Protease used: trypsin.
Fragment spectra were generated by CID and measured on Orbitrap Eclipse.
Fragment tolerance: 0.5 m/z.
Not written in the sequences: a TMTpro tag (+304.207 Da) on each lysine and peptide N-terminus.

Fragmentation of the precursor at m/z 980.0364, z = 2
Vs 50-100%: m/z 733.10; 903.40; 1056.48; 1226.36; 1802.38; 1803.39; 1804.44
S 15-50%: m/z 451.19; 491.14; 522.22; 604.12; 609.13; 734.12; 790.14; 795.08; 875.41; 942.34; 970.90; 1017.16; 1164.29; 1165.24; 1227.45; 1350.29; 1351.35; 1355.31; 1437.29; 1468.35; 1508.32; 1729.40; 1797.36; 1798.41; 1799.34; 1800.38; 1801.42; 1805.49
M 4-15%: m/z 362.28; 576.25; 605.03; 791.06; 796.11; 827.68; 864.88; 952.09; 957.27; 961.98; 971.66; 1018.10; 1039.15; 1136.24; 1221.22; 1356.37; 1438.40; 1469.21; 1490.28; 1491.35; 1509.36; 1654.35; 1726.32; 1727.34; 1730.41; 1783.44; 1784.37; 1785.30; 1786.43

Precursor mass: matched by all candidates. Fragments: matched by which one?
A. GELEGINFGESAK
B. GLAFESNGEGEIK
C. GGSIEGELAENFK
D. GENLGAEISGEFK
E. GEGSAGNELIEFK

Answer A: GELEGINFGESAK.

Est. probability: 99%
Ions assigned: y(1)+ +K 451.19; y(2)+ +A 522.22; y(3)+ +S 609.13; y(5)+ +GE 795.08; y(6)+ +F 942.34; y(7)+ +N 1056.48; y(9)+ +GI 1226.36; y(10)+ +E 1355.31; y(11)+ +L 1468.35; b(2)+ +GE 491.14; b(3)+ +L 604.12; b(4)+ +E 733.10; b(5)+ +G 790.14; b(6)+ +I 903.40; b(7)+ +N 1017.16; b(8)+ +F 1164.29; b(9)+ +G 1221.22; b(10)+ +E 1350.29; b(11)+ +S 1437.29; b(12)+ +A 1508.32; y(7)-NH3+ 1039.15; b(12)-H2O+ 1490.28; b(12)-NH3+ 1491.35; a(8)+ 1136.24; prec-H2O++ 970.90; b(3)+ iso1 605.03; b(4)+ iso1 734.12; b(5)+ iso1 791.06; y(5)+ iso1 796.11; b(7)+ iso1 1018.10; b(8)+ iso1 1165.24; y(9)+ iso1 1227.45; b(10)+ iso1 1351.35; y(10)+ iso1 1356.37; b(11)+ iso1 1438.40; y(11)+ iso1 1469.21; b(12)+ iso1 1509.36